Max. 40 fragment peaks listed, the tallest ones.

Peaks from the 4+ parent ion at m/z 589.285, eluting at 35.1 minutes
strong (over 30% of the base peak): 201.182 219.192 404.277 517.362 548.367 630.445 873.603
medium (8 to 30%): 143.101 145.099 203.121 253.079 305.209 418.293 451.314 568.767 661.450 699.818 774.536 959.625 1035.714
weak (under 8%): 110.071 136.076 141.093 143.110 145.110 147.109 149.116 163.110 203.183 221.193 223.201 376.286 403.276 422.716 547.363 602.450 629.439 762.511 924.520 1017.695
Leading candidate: (+304.21)-LC(+57.02)EHYEFDATDAM(+15.99)K(+304.21) (70%)
Peaks accounted for: [(451.314, "y1"), (418.293, "b1"), (422.716, "b4^2+"), (568.767, "b6^2+"), (699.818, "b8^2+"), (110.071, "H immonium"), (136.076, "Y immonium"), (305.209, "whole tag")]

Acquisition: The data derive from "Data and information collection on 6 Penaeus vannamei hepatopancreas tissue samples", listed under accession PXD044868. The sample was obtained from Penaeus vannamei. Sample conditions: material: hepatopancreas; treatment: white spot syndrome virus infection; time: 12 h post infection. Protease used: trypsin. For these measurements the instrument was Q Exactive HF.